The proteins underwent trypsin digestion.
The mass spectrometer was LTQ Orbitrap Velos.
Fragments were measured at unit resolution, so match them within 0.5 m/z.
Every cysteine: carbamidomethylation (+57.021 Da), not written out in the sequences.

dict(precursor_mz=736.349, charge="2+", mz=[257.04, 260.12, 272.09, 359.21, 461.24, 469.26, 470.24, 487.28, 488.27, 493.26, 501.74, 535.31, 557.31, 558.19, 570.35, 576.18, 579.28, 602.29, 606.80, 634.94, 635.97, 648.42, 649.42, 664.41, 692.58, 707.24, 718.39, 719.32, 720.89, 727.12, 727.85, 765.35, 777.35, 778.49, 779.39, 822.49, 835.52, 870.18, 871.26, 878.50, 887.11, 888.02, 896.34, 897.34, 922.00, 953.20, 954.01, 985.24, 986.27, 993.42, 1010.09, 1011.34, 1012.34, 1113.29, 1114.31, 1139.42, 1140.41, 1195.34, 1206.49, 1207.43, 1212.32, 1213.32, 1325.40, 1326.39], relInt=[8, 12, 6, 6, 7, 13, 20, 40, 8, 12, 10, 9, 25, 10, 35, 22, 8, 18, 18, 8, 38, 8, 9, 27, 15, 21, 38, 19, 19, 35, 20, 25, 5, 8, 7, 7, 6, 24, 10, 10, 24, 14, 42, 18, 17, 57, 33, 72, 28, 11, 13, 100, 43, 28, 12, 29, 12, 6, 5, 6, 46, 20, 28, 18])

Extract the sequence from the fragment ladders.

Precursor m/z 736.349, charge 2+, neutral mass 1470.683 Da.

y-ion series, C-terminus onward, starting at 19.018 (water plus a proton):
y2 260.12: +241.10 = perhaps K/Q + L/I (order unknown)
y3 359.21: +99.09 = V
y4 487.28: +128.07 = K/Q
y5 602.29: +115.01 = D
y6 765.35: +163.06 = Y
y7 896.34: +130.99 = M
y8 1011.34: +115.00 = D
y9 1139.42: +128.08 = K/Q
Step from the last y ion to MH+: 332.27 = an open gap

b ions: N-terminus first, starting mass one proton (1.007):
b(n) 461.24: +460.23 = an open gap
b(n) 576.18: +114.94 = D
b(n) 707.24: +131.06 = M
b(n) 870.18: +162.94 = Y
b(n) 985.24: +115.06 = D
b(n) 1113.29: +128.05 = K/Q
b(n) 1212.32: +99.03 = V
b(n) 1325.40: +113.08 = L/I
The last b ion falls 128.28 short of MH+ minus water, which corresponds to K/Q

Reading, N- to C-terminus: <gap 332.27>(K/Q)DMYD(K/Q)VL(K/Q) (unresolved stretches are given as masses). Leu and Ile weigh the same, so both are written L.

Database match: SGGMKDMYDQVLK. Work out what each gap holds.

- SGGM: calculated 332.115, observed 332.27
Whole peptide: calculated 1470.685 Da, measured 1470.683.

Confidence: 99%
Marked peaks:
| m/z | ion |
|---|---|
| 260.12 | y2 |
| 359.21 | y3 |
| 487.28 | y4 |
| 602.29 | y5 |
| 765.35 | y6 |
| 896.34 | y7 |
| 1011.34 | y8 |
| 1139.42 | y9 |
| 570.35 | y9²⁺ |
| 635.97 | y10²⁺ |
| 664.41 | y11²⁺ |
| 461.24 | b5 |
| 576.18 | b6 |
| 707.24 | b7 |
| 870.18 | b8 |
| 985.24 | b9 |
| 493.26 | b9²⁺ |
| 1113.29 | b10 |
| 557.31 | b10²⁺ |
| 1212.32 | b11 |
| 606.80 | b11²⁺ |
| 1325.40 | b12 |
| 469.26 | y4-H2O |
| 470.24 | y4-NH3 |
| 1195.34 | b11-NH3 |
| 727.12 | parent-H2O²⁺ |
| 488.27 | y4 13C |
| 871.26 | b8 13C |
| 897.34 | y7 13C |
| 986.27 | b9 13C |
| 1012.34 | y8 13C |
| 1114.31 | b10 13C |
| 1140.41 | y9 13C |
| 1213.32 | b11 13C |
| 1326.39 | b12 13C |